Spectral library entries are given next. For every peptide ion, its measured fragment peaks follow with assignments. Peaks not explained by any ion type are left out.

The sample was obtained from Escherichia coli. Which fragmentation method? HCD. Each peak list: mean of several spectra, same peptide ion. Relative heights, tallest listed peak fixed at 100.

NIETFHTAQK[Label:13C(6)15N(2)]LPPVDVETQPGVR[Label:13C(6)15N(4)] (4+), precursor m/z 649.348
101.071; 31 (imm(Q))
102.055; 25 (imm(E))
110.071; 100 (imm(H))
120.081; 53 (imm(F))
167.117; 6 (y1-H2O)
171.112; 7 (y3++)
185.127; 52 (y1)
200.139; 79 (a2)
211.107; 8 (b2-NH3)
219.638; 7 (y4++)
228.134; 22 (b2)
254.149; 12 (internal PGV)
294.180; 13 (internal PPV)
312.154; 25 (internal PVD)
341.216; 12 (y3)
409.207; 66 (internal PPVD)
438.269; 100 (y4)
508.275; 9 (internal PPVDV)
549.301; 10 (y5-NH3)
566.328; 12 (y5)
637.317; 8 (internal PPVDVE)
652.345; 12 (y12++)
667.375; 44 (y6)
778.404; 6 (y7-H2O)
796.417; 26 (y7)
895.485; 17 (y8)
1010.511; 17 (y9)
1109.572; 6 (y10)
1206.634; 12 (y11)
1303.684; 10 (y12)
Posterior probability: 99%

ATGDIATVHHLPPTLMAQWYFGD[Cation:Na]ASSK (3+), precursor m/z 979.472
120.081; 67 (imm(F))
129.103; 60 (y1-H2O)
130.087; 39 (y1-NH3)
136.076; 100 (imm(Y))
145.098; 32 (a2)
147.113; 72 (y1)
155.082; 25 (b2-H2O)
159.092; 40 (imm(W))
173.093; 46 (b2)
212.103; 20 (b3-H2O)
216.136; 11 (y2-H2O)
230.114; 15 (b3)
234.146; 46 (y2)
274.104; 26 (internal TGD)
278.149; 24 (internal PPT-H2O)
296.161; 22 (internal PPT)
321.178; 41 (y3)
327.132; 19 (b4-H2O)
345.142; 75 (b4)
388.211; 20 (internal HHL)
392.217; 69 (y4)
540.286; 27 (internal PPTLM)
611.326; 21 (internal PPTLMA)
862.395; 27 (y15++)
866.431; 29 (b9)
896.378; 23 (y8)
910.920; 92 (y16++)
1003.496; 38 (b10)
1082.459; 27 (y9)
1116.583; 66 (b11)
1281.554; 26 (y11)
1412.606; 21 (y12)
1820.834; 56 (y16)
Posterior probability: 99%

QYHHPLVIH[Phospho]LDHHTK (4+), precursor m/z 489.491
129.102; 76 (y1-H2O)
130.086; 50 (y1-NH3)
136.076; 33 (imm(Y))
147.113; 50 (y1)
230.150; 18 (y2-H2O)
248.160; 47 (y2)
261.642; 12 (y4++)
264.134; 17 (a2)
274.118; 42 (b2-H2O)
366.177; 37 (internal LDH)
367.209; 40 (y3-H2O)
385.219; 40 (y3)
390.151; 16 (internal DHH)
411.177; 100 (b3-H2O)
412.159; 86 (b3-NH3)
429.188; 24 (b3)
503.240; 17 (internal LDHH)
504.270; 27 (y4-H2O)
522.278; 47 (y4)
548.235; 31 (b4-H2O)
549.219; 70 (b4-NH3)
619.292; 21 (y5-H2O)
637.304; 40 (y5)
732.378; 14 (y6-H2O)
750.388; 31 (y6)
Posterior probability: 99%

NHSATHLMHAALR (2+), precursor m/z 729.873
158.094; 9 (y1-NH3)
175.119; 64 (y1)
224.115; 10 (a2)
235.083; 61 (b2-NH3)
251.151; 6 (internal HL)
252.110; 100 (b2)
321.132; 10 (b3-H2O)
322.117; 10 (b3-NH3)
339.142; 13 (b3)
359.243; 10 (y3)
392.168; 14 (b4-H2O)
410.181; 9 (b4)
430.280; 14 (y4)
474.762; 6 (y8++)
493.218; 7 (b5-H2O)
511.229; 9 (b5)
567.340; 22 (y5)
595.321; 6 (y11-H2O++)
604.324; 18 (y11++)
663.852; 9 (y12-H2O++)
672.857; 14 (y12++)
698.376; 37 (y6)
720.861; 24 (precursor-H2O++)
721.363; 35 (precursor-NH3++)
761.370; 5 (b7)
811.459; 36 (y7)
948.529; 30 (y8)
1049.571; 39 (y9)
1120.607; 36 (y10)
1189.621; 11 (y11-H2O)
1207.637; 62 (y11)
Posterior probability: 99%